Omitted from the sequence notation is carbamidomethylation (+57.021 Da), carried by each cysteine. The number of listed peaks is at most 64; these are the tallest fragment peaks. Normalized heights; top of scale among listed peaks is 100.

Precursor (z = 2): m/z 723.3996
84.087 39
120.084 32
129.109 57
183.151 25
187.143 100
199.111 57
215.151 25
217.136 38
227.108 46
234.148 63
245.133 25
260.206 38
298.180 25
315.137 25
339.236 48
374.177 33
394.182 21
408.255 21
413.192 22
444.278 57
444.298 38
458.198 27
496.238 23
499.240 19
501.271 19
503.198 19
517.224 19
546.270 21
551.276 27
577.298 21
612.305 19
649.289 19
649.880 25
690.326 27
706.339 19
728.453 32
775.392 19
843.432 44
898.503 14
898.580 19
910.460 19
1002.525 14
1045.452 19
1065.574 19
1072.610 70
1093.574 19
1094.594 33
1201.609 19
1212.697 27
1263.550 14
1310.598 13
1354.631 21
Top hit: FPESSGVGIKPISK, 0.30 or FPESSGIGVKPISK, 0.30
Marked peaks (first sequence): 234.148: y2, 444.278: y4, 898.580: y9, 649.880: y13 2+, 245.133: b2, 374.177: b3, 1002.525: b10, 1212.697: b12, 217.136: a2, 120.084: F immonium

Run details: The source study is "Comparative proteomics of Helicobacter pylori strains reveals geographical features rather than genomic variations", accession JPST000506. Bacterial cell lysates digested with trypsin, with phosphopeptide analysis; LC-MS/MS on Q Exactive and TripleTOF 5600 instruments. Experimental condition: organism: Helicobacter pylori. Enzyme: trypsin.